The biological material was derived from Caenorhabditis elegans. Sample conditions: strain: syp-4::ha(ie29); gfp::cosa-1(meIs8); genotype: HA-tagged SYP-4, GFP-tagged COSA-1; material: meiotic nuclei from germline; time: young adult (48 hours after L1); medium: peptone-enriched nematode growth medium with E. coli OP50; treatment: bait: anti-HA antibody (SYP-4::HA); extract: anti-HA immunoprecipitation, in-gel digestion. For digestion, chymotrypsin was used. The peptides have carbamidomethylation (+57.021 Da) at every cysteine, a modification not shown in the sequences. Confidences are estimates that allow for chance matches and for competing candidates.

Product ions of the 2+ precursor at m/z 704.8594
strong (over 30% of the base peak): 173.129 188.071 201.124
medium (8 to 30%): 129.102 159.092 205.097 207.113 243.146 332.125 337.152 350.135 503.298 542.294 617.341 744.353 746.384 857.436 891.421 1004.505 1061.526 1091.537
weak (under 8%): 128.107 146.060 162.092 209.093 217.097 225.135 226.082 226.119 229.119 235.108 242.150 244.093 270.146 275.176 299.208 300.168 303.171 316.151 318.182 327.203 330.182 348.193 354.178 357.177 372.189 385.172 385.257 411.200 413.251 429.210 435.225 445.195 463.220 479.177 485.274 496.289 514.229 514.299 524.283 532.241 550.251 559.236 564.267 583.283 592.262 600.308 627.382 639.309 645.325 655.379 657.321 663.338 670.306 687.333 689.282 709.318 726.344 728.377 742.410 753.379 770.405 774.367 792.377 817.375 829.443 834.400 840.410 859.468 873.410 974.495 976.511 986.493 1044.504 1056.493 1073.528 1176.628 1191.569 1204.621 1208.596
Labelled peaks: 205.10 [y1 +W] | 318.18 [y2 +I] | 503.30 [y4 +KG] | 617.34 [y5 +N] | 746.38 [y6 +E] | 859.47 [y7 +I] | 974.50 [y8 +D] | 1061.53 [y9 +S] | 1208.60 [y10 +F] | 201.12 [b2 +SI] | 348.19 [b3 +F] | 435.23 [b4 +S] | 550.25 [b5 +D] | 663.34 [b6 +I] | 792.38 [b7 +E] | 1091.54 [b10 +NKG] | 1204.62 [b11 +I] | 728.38 [y6-H2O] | 1044.50 [y9-NH3] | 1191.57 [y10-NH3] | 330.18 [b3-H2O] | 532.24 [b5-H2O] | 645.33 [b6-H2O] | 774.37 [b7-H2O] | 1073.53 [b10-H2O] | 173.13 [a2] | 1176.63 [a11] | 207.11 [FS-CO internal] | 217.10 [FS-H2O internal] | 226.08 [EN-H2O internal] | 229.12 [DI internal] | 235.11 [FS internal] | 243.15 [NK internal] | 244.09 [EN internal] | 299.21 [KGI internal] | 300.17 [NKG internal] | 316.15 [SDI internal] | 332.13 [FSD-H2O internal] | 350.14 [FSD internal] | 354.18 [ENK-H2O internal] | 357.18 [IEN internal] | 372.19 [ENK internal] | 413.25 [NKGI internal] | 429.21 [ENKG internal] | 445.20 [SDIE internal] | 463.22 [IFSD internal] | 485.27 [IENK internal] | 159.09 [imm(W)]
Top hit: SIFSDIENKGIW
P(correct): 0.99
Other contenders: none in contention
Mods: none
Monoisotopic mass: 1407.7034 Da
Intensity explained: 60%
Bonds covered: 9 of 11
Organism: Caenorhabditis elegans
Neutral mass: 1407.704 Da
Order not shown by the fragments: S1-I2, K9-G10